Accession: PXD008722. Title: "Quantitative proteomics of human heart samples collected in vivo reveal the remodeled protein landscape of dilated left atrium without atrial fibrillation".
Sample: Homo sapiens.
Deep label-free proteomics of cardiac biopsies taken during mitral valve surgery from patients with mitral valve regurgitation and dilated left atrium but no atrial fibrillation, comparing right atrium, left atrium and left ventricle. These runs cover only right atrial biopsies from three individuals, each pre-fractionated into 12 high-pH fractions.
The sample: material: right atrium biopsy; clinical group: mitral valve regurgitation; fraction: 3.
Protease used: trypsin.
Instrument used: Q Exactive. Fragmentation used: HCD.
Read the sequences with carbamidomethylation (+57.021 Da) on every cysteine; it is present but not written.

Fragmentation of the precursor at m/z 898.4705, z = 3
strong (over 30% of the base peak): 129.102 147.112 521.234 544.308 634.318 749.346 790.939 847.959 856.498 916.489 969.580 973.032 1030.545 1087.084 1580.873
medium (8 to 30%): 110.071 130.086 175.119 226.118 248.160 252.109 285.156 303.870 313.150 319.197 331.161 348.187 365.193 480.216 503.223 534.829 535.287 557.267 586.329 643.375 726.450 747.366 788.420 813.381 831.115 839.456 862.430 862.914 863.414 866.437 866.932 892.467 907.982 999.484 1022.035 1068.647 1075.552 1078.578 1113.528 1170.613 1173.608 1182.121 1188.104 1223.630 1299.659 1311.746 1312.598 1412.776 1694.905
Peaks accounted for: y1 +K = 147.112, y2 +T = 248.160, y3 +A = 319.197, y5 +PQ = 544.308, y6 +V = 643.375, y8 +GR = 856.498, y9 +I = 969.580, y10 +V = 1068.647, y10(2+) = 534.829, y12 +NE = 1311.746, y13 +T = 1412.776, y15 +PA = 1580.873, y15(2+) = 790.939, y16 +N = 1694.905, y16(2+) = 847.959, y17(2+) +H = 916.489, y18(2+) +I = 973.032, y19(2+) +D = 1030.545, y20(2+) +I = 1087.084, y21(2+) +W[+3.9949] = 1182.121, y21(3+) = 788.420, y22(3+) +K = 831.115, b3 +SDK = 331.161, b4 +W[+3.9949] = 521.234, b5 +I = 634.318, b6 +D = 749.346, b7 +I = 862.430, b8 +H = 999.484, b9 +N = 1113.528, b9(2+) = 557.267, b14(2+) = 813.381, b15(2+) +V = 862.914, b19(2+) = 1075.552, b21(2+) +PQ = 1188.104, b22(2+) +A = 1223.630, y1-H2O = 129.102, y1-NH3 = 130.086, y16-NH3(2+) = 839.456, y17-NH3(2+) = 907.982, y19-NH3(2+) = 1022.035, y20-NH3(2+) = 1078.578, y21-NH3(2+) = 1173.608, b3-H2O = 313.150, b4-H2O = 503.223, precursor-H2O(3+) = 892.467, int(PQ) = 226.118, int(HN) = 252.109, int(IHN) = 365.193, int(DIHN) = 480.216, H immonium = 110.071
Interpretation: SDKW[+3.9949]IDIHNPATNEVIGRVPQATK [good]
Modified residues: oxidation to kynurenine on W4; Theoretical neutral mass: 2692.3933 Da; Explained intensity: 87%; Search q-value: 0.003; Residues the ladder does not order: S1-D2, P10-A11, N13-E14, G17-R18, P20-Q21